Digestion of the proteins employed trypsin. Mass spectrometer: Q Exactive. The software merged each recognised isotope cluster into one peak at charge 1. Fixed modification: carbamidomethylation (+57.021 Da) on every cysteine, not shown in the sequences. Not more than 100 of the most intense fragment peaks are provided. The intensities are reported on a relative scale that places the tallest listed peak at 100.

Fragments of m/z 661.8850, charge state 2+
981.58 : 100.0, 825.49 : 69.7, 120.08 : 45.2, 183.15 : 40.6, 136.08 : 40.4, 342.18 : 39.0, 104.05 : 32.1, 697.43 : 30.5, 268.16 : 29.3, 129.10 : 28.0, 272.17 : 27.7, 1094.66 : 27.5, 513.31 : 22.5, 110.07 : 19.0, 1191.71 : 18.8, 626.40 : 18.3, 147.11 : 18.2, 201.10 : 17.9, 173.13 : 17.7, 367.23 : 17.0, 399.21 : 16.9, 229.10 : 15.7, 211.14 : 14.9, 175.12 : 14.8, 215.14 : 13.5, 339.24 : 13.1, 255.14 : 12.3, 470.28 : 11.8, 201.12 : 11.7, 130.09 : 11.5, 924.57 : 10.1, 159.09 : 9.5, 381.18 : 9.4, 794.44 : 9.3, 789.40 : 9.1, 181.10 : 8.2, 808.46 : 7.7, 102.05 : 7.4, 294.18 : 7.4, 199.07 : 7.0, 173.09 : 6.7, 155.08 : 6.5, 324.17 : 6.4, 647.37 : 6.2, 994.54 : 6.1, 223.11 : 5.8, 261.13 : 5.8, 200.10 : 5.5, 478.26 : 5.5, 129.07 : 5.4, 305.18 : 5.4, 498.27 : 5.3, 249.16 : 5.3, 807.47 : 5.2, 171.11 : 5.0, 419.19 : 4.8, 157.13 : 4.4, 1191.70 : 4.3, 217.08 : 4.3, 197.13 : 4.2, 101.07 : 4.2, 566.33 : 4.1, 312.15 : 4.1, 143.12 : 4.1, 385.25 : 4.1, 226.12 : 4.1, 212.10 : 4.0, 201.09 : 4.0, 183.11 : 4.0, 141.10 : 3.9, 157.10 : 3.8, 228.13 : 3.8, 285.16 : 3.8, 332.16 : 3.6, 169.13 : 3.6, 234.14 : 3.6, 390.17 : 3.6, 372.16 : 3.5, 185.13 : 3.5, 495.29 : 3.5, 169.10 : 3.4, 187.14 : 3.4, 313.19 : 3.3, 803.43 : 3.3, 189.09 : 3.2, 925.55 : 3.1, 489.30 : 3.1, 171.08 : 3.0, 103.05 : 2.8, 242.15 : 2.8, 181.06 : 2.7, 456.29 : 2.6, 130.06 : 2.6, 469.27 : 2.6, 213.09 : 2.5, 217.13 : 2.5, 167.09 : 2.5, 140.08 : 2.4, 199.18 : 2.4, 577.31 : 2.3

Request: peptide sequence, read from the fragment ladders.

At charge 2+, a precursor m/z of 661.8850 gives a neutral mass of 1321.755 Da.

y series, C-terminal residue first, counted from water plus a proton (19.018):
y1 175.12: +156.10 = R
y2 272.17: +97.05 = P
y3 385.25: +113.08 = L/I
y4 456.29: +71.04 = A
y5 513.31: +57.02 = G
y6 626.40: +113.09 = L/I
y7 697.43: +71.03 = A
y8 825.49: +128.06 = Q
y9 924.57: +99.08 = V
y10 981.58: +57.01 = G
y11 1094.66: +113.08 = L/I
y12 1191.71: +97.05 = P
Final y -> MH+: 131.05 = M

b ladder, read from the N-terminal end, beginning with a proton (1.007):
b2 229.10: +228.09 = tentatively D + L/I, or E + V, or M + P, or N + N, order unknown
b3 342.18: +113.08 = L/I
b4 399.21: +57.03 = G
b5 498.27: +99.06 = V

The peptide that matches is MPIGVQALGAIPR, with a calculated mass of 1321.754 Da. Note that the steps do not separate L from I.

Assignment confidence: confident, 99%
Fragment assignments:
101.07 immonium Q
104.05 immonium M
129.07 internal GA
129.10 internal GV-CO
143.12 internal IG-CO
157.10 internal GV
157.13 internal AL-CO
171.11 internal IG
175.12 y1
183.15 internal PI-CO
185.13 internal AL
200.10 internal QA
201.10 a2
211.14 internal PI
228.13 internal VQ
229.10 b2
242.15 internal ALG
255.14 y2-NH3
268.16 internal PIG
272.17 y2
285.16 internal GVQ
313.19 internal QAL
324.17 b3-H2O
342.18 b3
367.23 internal PIGV
385.25 y3
399.21 b4
456.29 y4
470.28 a5
495.29 internal PIGVQ
498.27 b5
513.31 y5
566.33 internal PIGVQA
626.40 y6
697.43 y7
808.46 y8-NH3
825.49 y8
924.57 y9
981.58 y10
1094.66 y11
1191.71 y12